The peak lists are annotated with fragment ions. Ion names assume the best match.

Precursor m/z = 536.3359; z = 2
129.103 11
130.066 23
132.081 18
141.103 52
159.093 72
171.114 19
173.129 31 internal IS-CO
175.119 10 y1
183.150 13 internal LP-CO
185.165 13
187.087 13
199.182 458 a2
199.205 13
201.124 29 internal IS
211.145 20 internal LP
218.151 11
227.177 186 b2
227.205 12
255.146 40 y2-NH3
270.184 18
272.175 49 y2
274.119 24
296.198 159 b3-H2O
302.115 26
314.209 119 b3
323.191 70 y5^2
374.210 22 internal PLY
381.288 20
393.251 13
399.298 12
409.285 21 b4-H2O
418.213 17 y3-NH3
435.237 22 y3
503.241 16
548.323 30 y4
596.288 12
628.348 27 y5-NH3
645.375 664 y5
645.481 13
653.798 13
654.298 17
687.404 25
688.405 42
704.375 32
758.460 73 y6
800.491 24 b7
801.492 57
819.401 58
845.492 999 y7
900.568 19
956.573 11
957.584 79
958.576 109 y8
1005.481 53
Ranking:
#1 IISLPLYPR (0.99)
Modified residues: none
Theoretical neutral mass: 1070.6488 Da
Explained intensity: 80%
Bonds covered: 8 of 8
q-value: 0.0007
From protein: DegT/DnrJ/EryC1/StrS aminotransferase family (DEACI_0248, A0A8S0WDW4)
Residues: 357-365
Observed mass: 1070.657 Da
Residues whose order the peaks leave open: none

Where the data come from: The sample was taken from Acididesulfobacillus acetoxydans. Sample conditions: strain: DSM 29876; material: cells; medium: anoxic basal medium with glycerol and yeast extract; time: mid-exponential phase; treatment: nitrate as electron acceptor (20 mM nitrate). Digestion was done with trypsin. Acquisition: HCD on Orbitrap Exploris 480.